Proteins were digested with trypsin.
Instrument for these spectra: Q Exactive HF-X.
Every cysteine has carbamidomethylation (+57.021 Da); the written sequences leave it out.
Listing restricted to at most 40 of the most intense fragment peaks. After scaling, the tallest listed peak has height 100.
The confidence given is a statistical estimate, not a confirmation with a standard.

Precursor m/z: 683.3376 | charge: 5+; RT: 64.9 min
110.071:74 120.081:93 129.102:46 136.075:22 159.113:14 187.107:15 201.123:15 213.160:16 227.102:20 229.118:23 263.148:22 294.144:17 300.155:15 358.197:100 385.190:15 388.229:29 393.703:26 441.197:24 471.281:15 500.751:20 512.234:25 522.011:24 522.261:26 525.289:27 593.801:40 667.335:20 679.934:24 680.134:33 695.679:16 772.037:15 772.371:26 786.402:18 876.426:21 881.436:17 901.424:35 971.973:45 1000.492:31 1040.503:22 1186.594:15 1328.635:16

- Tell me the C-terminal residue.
  Arginine (R)

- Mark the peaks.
  388.229 [y3]; 525.289 [y4]; 263.148 [y4++]; 786.402 [y6]; 393.703 [y6++]; 901.424 [y7]; 1000.492 [y8]; 500.751 [y8++]; 1186.594 [y10]; 593.801 [y10++]; 667.335 [y11++]; 695.679 [y17+++]; 772.371 [y19+++]; 881.436 [y22+++]; 441.197 [b4]; 512.234 [b5]; 1328.635 [b12]; 971.973 [b17++]; 1040.503 [b18++]; 772.037 [b20+++]; 876.426 [b23+++]; 385.190 [y6-NH3++]; 294.144 [b3-H2O]; 679.934 [parent-NH3^5]; 159.113 [int SV-CO]; 187.107 [int SV]; 201.123 [int TV]; 229.118 [int VE]; 300.155 [int VEA]; 110.071 [imm(H)]; 120.081 [imm(F)]; 680.134 [parent-NH3^5 13C]

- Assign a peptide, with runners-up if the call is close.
  (pyro)-QTVEAMKTILDDLRTEDHFSVVDFNHNVR - 99%